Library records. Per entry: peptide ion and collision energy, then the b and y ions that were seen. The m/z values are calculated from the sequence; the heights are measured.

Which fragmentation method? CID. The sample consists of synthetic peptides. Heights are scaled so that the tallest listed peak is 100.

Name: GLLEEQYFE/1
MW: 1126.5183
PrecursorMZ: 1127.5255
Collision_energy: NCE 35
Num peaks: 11
413.239 2 b4
458.192 1 y3
542.282 4 b5
586.251 8 y4
670.341 15 b6
715.293 4 y5
833.404 85 b7
844.336 6 y6
957.420 7 y7
980.472 100 b8
1070.504 1 y8

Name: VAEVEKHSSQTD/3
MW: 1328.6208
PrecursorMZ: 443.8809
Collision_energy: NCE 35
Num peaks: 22
134.045 9 y1
171.113 23 b2
235.092 9 y2
300.155 4 b3
328.684 2 b6²⁺
337.641 1 y6²⁺
397.214 2 b7²⁺
401.688 4 y7²⁺
450.183 1 y4
466.209 2 y8²⁺
484.246 1 b9²⁺
515.744 12 y9²⁺
528.266 3 b5
537.215 1 y5
548.275 26 b10²⁺
580.265 100 y10²⁺
598.799 90 b11²⁺
615.784 91 y11²⁺
656.361 1 b6
674.274 1 y6
880.452 1 b8
967.484 1 b9

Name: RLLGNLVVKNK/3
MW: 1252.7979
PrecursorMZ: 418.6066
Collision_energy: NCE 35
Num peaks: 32
147.113 2 y1
192.142 1 b3²⁺
195.129 1 y3²⁺
220.653 1 b4²⁺
244.663 8 y4²⁺
261.156 11 y2
270.192 2 b2
277.674 2 b5²⁺
294.197 16 y5²⁺
334.216 15 b6²⁺
350.739 8 y6²⁺
383.277 9 b3
383.750 9 b7²⁺
389.251 13 y3
407.761 4 y7²⁺
433.285 1 b8²⁺
436.272 1 y8²⁺
440.298 6 b4
488.319 100 y4
492.814 1 y9²⁺
497.332 2 b9²⁺
549.356 3 y10²⁺
554.341 67 b5
554.353 67 b10²⁺
587.388 34 y5
667.425 62 b6
700.472 2 y6
766.493 8 b7
865.562 3 b8
871.536 1 y8
984.620 1 y9
993.657 1 b9

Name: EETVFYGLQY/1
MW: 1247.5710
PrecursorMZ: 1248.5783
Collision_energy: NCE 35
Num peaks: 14
360.140 1 b3
423.224 6 y3
459.209 4 b4
480.245 3 y4
606.277 5 b5
643.309 36 y5
769.340 24 b6
790.377 63 y6
826.362 9 b7
889.445 12 y7
939.446 71 b8
990.493 9 y8
1067.504 100 b9
1119.536 2 y9

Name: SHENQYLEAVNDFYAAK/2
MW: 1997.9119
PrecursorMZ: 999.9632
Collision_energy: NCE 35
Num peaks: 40
289.187 5 y3
354.141 16 b3
452.250 18 y4
464.232 2 y8²⁺
468.184 12 b4
501.220 4 b8²⁺
564.272 1 y10²⁺
586.273 2 b10²⁺
596.242 26 b5
599.319 50 y5
643.294 1 b11²⁺
702.346 1 y12²⁺
714.346 69 y6
759.306 65 b6
766.375 4 y13²⁺
774.342 4 b13²⁺
823.396 2 y14²⁺
828.389 100 y7
872.390 72 b7
887.918 4 y15²⁺
891.392 8 b15²⁺
926.910 8 b16²⁺
927.457 65 y8
956.447 23 y16²⁺
998.494 1 y9
1001.432 1 b8
1072.469 55 b9
1127.537 98 y10
1171.538 85 b10
1240.621 94 y11
1285.581 53 b11
1400.608 39 b12
1403.684 83 y12
1531.743 14 y13
1547.676 15 b13
1645.786 32 y14
1710.740 20 b14
1774.828 39 y15
1781.777 10 b15
1852.814 4 b16

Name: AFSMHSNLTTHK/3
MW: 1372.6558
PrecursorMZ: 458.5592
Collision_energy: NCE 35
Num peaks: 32
142.589 1 y2²⁺
147.113 1 y1
193.113 1 y3²⁺
219.113 15 b2
243.637 1 y4²⁺
284.172 1 y2
300.179 1 y5²⁺
306.145 2 b3
331.142 1 b6²⁺
357.201 1 y6²⁺
385.219 3 y3
388.163 1 b7²⁺
400.717 2 y7²⁺
437.185 1 b4
444.705 2 b8²⁺
469.246 4 y8²⁺
486.267 7 y4
495.229 1 b9²⁺
534.766 9 y9²⁺
574.244 1 b5
578.282 100 y10²⁺
599.351 1 y5
614.282 2 b11²⁺
651.817 8 y11²⁺
661.276 1 b6
713.394 1 y6
775.319 1 b7
800.426 1 y7
888.403 1 b8
937.485 1 y8
989.451 1 b9
1090.499 1 b10

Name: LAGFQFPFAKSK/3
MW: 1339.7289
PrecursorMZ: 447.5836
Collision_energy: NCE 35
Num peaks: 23
185.128 9 b2
217.142 1 y4²⁺
234.145 1 y2
242.150 1 b3
339.203 4 y6²⁺
362.240 1 y3
389.218 1 b4
412.737 1 y7²⁺
433.277 1 y4
476.766 2 y8²⁺
517.277 2 b5
550.300 2 y9²⁺
578.811 100 y10²⁺
597.819 1 b11²⁺
614.330 27 y11²⁺
664.345 1 b6
677.398 3 y6
761.398 1 b7
824.466 1 y7
908.466 1 b8
952.525 1 y8
979.504 1 b9
1099.594 1 y9

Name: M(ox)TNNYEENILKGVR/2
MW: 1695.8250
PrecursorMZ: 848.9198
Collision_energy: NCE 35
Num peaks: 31
249.090 3 b2
274.187 5 y2
331.209 84 y3
363.133 6 b3
400.261 1 y7²⁺
459.304 55 y4
477.176 9 b4
529.304 3 y9²⁺
572.388 74 y5
640.240 28 b5
667.857 15 y11²⁺
685.472 22 y6
712.330 3 b12²⁺
724.878 67 y12²⁺
761.864 4 b13²⁺
769.282 13 b6
775.402 27 y13²⁺
799.515 100 y7
898.325 7 b7
928.557 65 y8
1012.368 8 b8
1057.600 88 y9
1125.452 18 b9
1220.663 50 y10
1238.536 12 b10
1334.706 21 y11
1366.631 8 b11
1423.652 5 b12
1448.749 12 y12
1522.721 22 b13
1549.797 2 y13

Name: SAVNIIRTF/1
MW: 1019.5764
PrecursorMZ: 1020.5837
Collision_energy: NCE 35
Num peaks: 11
372.188 14 b4
423.235 10 y3
485.272 36 b5
536.319 12 y4
598.356 12 b6
649.403 14 y5
754.457 100 b7
763.446 8 y6
855.505 47 b8
862.515 5 y7
933.552 4 y8

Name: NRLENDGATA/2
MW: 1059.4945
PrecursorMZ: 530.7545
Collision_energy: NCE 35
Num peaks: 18
191.103 11 y2
262.140 1 y3
271.151 5 b2
314.164 1 b5²⁺
319.161 1 y4
384.235 3 b3
434.188 10 y5
435.707 7 b8²⁺
486.231 100 b9²⁺
513.278 52 b4
548.231 11 y6
627.321 8 b5
677.274 3 y7
742.348 3 b6
790.358 6 y8
799.369 4 b7
870.406 29 b8
971.454 1 b9

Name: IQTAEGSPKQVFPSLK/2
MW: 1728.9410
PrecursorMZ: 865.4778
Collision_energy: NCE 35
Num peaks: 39
242.150 1 b2
260.197 3 y2
343.198 5 b3
347.229 4 y3
414.235 3 b4
444.282 66 y4
473.790 1 y8²⁺
522.316 2 y9²⁺
543.277 6 b5
570.306 1 b11²⁺
591.350 35 y5
594.343 6 y11²⁺
600.299 20 b6
643.841 4 b12²⁺
658.864 12 y12²⁺
687.331 14 b7
690.419 14 y6
692.367 1 b13²⁺
694.383 26 y13²⁺
735.883 17 b14²⁺
744.906 100 y14²⁺
784.384 5 b8
792.425 4 b15²⁺
808.936 17 y15²⁺
818.477 17 y7
912.479 8 b9
946.572 4 y8
1040.537 8 b10
1043.625 88 y9
1130.657 20 y10
1139.605 36 b11
1187.678 79 y11
1286.674 70 b12
1316.721 27 y12
1383.727 2 b13
1387.758 15 y13
1470.759 6 b14
1488.806 30 y14
1583.843 8 b15